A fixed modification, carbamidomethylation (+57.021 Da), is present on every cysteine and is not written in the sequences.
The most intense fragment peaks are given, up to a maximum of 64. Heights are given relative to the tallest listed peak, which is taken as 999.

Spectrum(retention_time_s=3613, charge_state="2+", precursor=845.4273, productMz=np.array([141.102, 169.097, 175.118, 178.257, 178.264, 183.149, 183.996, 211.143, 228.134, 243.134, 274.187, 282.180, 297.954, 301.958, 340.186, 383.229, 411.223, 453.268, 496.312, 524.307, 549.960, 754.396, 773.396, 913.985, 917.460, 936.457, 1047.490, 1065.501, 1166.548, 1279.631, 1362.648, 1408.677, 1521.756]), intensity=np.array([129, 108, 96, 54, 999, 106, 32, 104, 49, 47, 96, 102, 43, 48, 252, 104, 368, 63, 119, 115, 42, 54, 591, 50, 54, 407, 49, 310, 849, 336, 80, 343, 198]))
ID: APLEITEYPCVE(me)VR
Match confidence: 0.85
Also possible: none close
Calculated monoisotopic mass: 1688.8444 Da
Precursor error: -2.5 ppm
Bonds covered: 9 of 13
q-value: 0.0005
Neutral mass: 1688.840 Da
Explained peaks:
| m/z | ion |
|---|---|
| 175.118 | y1 |
| 274.187 | y2 |
| 773.396 | y6 |
| 936.457 | y7 |
| 1065.501 | y8 |
| 1166.548 | y9 |
| 1279.631 | y10 |
| 1408.677 | y11 |
| 1521.756 | y12 |
| 169.097 | b2 |
| 282.180 | b3 |
| 411.223 | b4 |
| 524.307 | b5 |
| 754.396 | b7 |
| 917.460 | b8 |
| 1047.490 | y8-H2O |
| 141.102 | a2 |
| 383.229 | a4 |
| 496.312 | a5 |
| 183.149 | internal-PL-CO |
| 211.143 | internal-PL |
| 243.134 | internal-LE |
| 340.186 | internal-PLE |
| 453.268 | internal-PLEI |

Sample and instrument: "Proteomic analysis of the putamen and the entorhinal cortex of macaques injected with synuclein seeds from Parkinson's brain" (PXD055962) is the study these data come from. Conditions of this sample: organism: Papio (baboon). enzyme=trypsin. The instrument in this experiment was Orbitrap Fusion Lumos; ions were fragmented by HCD.